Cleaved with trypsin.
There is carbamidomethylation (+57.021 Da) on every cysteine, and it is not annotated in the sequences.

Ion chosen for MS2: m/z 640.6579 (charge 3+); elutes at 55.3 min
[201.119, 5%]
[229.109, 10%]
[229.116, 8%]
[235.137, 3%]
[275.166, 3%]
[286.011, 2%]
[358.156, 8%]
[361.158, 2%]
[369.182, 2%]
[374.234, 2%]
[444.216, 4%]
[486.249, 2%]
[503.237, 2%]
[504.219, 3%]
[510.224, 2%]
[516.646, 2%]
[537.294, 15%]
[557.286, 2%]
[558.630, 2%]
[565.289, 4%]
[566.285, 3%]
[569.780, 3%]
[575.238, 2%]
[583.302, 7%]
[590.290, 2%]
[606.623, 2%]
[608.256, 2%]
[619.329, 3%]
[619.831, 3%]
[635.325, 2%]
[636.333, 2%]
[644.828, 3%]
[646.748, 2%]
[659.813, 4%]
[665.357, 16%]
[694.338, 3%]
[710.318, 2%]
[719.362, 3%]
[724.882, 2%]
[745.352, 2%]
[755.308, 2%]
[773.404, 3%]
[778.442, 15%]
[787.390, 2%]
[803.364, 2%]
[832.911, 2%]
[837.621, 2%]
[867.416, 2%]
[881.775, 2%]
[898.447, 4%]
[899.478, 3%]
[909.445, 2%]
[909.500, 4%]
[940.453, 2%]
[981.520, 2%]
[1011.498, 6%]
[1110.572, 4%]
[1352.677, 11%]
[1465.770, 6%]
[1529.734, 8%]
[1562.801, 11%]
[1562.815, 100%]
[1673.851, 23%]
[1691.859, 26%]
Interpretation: DIEPIDKEAMLQYVQK (99%)
PTMs: none | Calculated monoisotopic mass: 1918.9710 Da | Precursor mass error: -10.0 ppm | Matched intensity: 70% | Bonds covered: 12 of 15 | Order not fixed by the main ion series: D1-I2, K7-E8, Q15-K16
Labelled peaks: {"201.119": "a2+", "229.116": "b2+", "275.166": "y2+", "358.156": "b3+", "374.234": "y3+", "486.249": "int IDKE", "537.294": "y4+", "583.302": "int PIDKE", "619.329": "y10++", "619.831": "y10++ isotope", "665.357": "y5+", "724.882": "y12-NH3++", "773.404": "y13-NH3++", "778.442": "y6+", "940.453": "b8+", "1011.498": "b9+", "1352.677": "y11+", "1465.770": "y12+", "1529.734": "b13-NH3+", "1562.815": "y13+", "1673.851": "y14-H2O+", "1691.859": "y14+"}